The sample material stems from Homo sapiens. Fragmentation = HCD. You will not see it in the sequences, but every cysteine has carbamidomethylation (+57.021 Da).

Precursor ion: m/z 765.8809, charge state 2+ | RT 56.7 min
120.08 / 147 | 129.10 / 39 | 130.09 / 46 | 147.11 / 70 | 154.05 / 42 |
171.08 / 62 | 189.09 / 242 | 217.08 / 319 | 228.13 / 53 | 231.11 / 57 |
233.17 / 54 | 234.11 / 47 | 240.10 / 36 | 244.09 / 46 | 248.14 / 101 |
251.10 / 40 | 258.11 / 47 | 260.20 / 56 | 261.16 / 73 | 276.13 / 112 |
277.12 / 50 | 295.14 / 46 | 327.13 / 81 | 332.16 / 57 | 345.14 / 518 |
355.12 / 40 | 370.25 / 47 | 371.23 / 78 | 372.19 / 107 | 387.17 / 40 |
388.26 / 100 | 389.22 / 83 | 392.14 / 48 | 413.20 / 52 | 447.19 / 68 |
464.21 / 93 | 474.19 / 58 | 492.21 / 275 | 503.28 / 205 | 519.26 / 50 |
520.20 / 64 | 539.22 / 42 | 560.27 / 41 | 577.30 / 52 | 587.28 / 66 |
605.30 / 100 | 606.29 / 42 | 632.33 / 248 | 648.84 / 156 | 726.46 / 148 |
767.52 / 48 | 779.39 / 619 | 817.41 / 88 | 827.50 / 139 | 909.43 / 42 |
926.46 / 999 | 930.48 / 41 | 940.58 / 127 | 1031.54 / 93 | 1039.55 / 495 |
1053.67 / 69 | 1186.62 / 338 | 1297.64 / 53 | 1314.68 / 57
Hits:
1) SEQFLFFEDQLK	0.99
Modifications: none | Molecular formula: C72H103N15O22 | Calculated mass: 1529.7402 Da | Precursor error: +4.6 ppm | Matched intensity: 81% | Bonds covered: 10 of 11 | Protein's organism: Homo sapiens | Precursor neutral mass: 1529.747 Da
Interpreted peaks: 147.11 [y1 +K], 260.20 [y2 +L], 388.26 [y3 +Q], 503.28 [y4 +D], 632.33 [y5 +E], 779.39 [y6 +F], 926.46 [y7 +F], 1039.55 [y8 +L], 1186.62 [y9 +F], 1314.68 [y10 +Q], 217.08 [b2 +SE], 345.14 [b3 +Q], 492.21 [b4 +F], 605.30 [b5 +L], 129.10 [y1-H2O], 130.09 [y1-NH3], 370.25 [y3-H2O], 371.23 [y3-NH3], 909.43 [y7-NH3], 1297.64 [y10-NH3], 648.84 [y10-H2O²⁺], 327.13 [b3-H2O], 474.19 [b4-H2O], 587.28 [b5-H2O], 189.09 [a2], 464.21 [a4], 577.30 [a5], 233.17 [FL-CO internal], 240.10 [EQ-H2O internal], 244.09 [DQ internal], 248.14 [QF-CO internal], 258.11 [EQ internal], 261.16 [FL internal], 276.13 [QF internal], 277.12 [FE internal], 295.14 [FF internal], 389.22 [QFL internal], 392.14 [FED internal], 520.20 [FEDQ internal], 539.22 [FFED internal], 120.08 [immonium F]